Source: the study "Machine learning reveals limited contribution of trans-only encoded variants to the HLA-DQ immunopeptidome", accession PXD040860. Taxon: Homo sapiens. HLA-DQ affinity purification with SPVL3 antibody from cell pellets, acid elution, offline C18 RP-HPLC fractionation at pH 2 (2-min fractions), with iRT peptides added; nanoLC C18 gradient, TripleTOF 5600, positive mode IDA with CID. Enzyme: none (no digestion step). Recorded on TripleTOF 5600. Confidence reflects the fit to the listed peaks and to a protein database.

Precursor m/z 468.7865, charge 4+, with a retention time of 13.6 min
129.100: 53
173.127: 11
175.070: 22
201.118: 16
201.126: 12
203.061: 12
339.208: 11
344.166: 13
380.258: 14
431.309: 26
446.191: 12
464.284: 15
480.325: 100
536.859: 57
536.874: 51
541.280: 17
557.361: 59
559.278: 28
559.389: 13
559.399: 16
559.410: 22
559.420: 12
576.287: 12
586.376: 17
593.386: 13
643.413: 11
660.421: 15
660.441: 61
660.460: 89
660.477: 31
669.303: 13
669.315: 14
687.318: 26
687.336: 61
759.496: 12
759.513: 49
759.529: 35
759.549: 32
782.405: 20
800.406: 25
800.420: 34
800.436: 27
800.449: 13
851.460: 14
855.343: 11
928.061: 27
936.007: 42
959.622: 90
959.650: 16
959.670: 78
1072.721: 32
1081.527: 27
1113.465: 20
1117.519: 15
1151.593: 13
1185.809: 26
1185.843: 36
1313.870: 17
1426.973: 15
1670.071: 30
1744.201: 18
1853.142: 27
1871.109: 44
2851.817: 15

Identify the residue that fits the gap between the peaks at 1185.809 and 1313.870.
The peaks are 128.061 apart, matching glutamine (Q) with residue mass 128.059.

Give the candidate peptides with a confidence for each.
DSDKLQLLSLVTKKKR
ID confidence: firm

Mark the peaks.
y8^2+ = 480.33 | y5 = 660.46 | b6 = 687.34 | y14^3+ = 557.36 | y9^2+ = 536.86 | y6 = 759.51 | b7 = 800.42 | y9 = 1072.72 | y14 = 1670.07 | b5 = 559.28 | y10 = 1185.81 | y3 = 431.31 | a2 = 175.07 | b7-H2O = 782.41 | y11 = 1313.87 | y15^3+ = 586.38 | b5-H2O = 541.28 | y8 = 959.65 | y4 = 559.40 | prec-H2O^4+ = 464.28 | y12 = 1426.97 | b6-H2O = 669.32 | y6^2+ = 380.26 | b6^2+ = 344.17 | y10^2+ = 593.39 | b2 = 203.06 | b4 = 446.19 | internal-LS = 201.13 | internal-LS-CO = 173.13 | y5-NH3 = 643.41

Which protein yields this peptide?
Gasdermin-E (GSDME, O60443), residues 27 to 42.

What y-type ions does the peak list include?
y3, y4, y5, y6, y8, y9, y10, y11, y12, y14 and y15.